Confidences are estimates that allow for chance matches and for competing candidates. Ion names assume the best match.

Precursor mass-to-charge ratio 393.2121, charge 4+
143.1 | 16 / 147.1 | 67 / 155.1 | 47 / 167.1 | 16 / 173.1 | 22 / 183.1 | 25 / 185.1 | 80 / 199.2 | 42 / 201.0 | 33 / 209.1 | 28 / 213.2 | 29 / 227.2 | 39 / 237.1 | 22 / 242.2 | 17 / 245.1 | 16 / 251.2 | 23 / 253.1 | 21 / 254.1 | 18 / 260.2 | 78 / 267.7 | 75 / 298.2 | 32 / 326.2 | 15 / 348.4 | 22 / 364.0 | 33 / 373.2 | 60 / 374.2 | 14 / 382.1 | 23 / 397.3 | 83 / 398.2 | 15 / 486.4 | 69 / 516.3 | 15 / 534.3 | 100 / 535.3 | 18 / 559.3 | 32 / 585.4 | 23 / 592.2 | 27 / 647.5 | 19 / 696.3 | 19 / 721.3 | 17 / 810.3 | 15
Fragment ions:
  534.3 y4
  397.3 y3
  185.1 y1
  267.7 y4²⁺
  486.4 y12³⁺
  199.2 y3²⁺
  298.2 y2
  647.5 y5
  535.3 y4 M+1
  167.1 y1-H2O
  516.3 y4-H2O
  398.2 y3 M+1
What it could be:
1) IEDHLDEAIHVLR[Label:13C(6)15N(4)] [99%]
Modified residues: a heavy SILAC label on R13
Elemental formula: C62[13C]6H110N16[15N]4O22
Monoisotopic mass: 1568.8186 Da
Error: +0.4 ppm
Species: Homo sapiens
Neutral mass: 1568.819 Da
Residues whose order the peaks leave open: E2-A8

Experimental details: Material from Homo sapiens was analysed. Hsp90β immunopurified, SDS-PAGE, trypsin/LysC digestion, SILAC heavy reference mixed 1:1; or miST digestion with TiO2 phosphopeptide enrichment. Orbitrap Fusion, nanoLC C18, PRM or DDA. Data acquired on Orbitrap Fusion. Fragment m/z values are accurate only to about 0.5.